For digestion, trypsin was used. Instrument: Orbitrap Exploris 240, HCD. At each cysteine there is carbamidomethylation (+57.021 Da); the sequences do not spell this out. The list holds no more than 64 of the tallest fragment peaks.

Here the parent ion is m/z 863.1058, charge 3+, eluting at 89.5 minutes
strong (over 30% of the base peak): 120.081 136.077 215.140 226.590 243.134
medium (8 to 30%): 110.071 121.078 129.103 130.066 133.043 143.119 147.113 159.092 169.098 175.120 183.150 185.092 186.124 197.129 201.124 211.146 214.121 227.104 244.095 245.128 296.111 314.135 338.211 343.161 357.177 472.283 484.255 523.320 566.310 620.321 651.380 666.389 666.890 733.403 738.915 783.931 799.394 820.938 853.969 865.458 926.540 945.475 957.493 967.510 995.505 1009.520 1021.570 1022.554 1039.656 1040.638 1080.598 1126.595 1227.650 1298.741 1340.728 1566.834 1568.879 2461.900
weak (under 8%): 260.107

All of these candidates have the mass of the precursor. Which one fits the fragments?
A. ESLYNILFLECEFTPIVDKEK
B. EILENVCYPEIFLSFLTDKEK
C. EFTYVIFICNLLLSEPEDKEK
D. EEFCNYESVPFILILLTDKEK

B, EILENVCYPEIFLSFLTDKEK. The b and y ions that match come to 1 for A, 13 for B, 1 for C and 3 for D.

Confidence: 0.99
Fragment ions:
147.113	y1+ +K
620.321	y5+
733.403	y6+ +L
967.510	y8+ +SF
484.255	y8++
1080.598	y9+ +L
1227.650	y10+ +F
1340.728	y11+ +I
1566.834	y13+ +PE
783.931	y13++
865.458	y14++ +Y
945.475	y15++ +C
243.134	b2+ +EI
129.103	y1-H2O+
130.066	y2-NH3++
338.211	b3-H2O+
215.140	a2+
186.124	int NV-CO
201.124	int LS
214.121	int NV
227.104	int PE
244.095	int EN
260.107	int VC
343.161	int ENV
357.177	int LEN
120.081	imm. F
133.043	imm. C(cam)
136.077	imm. Y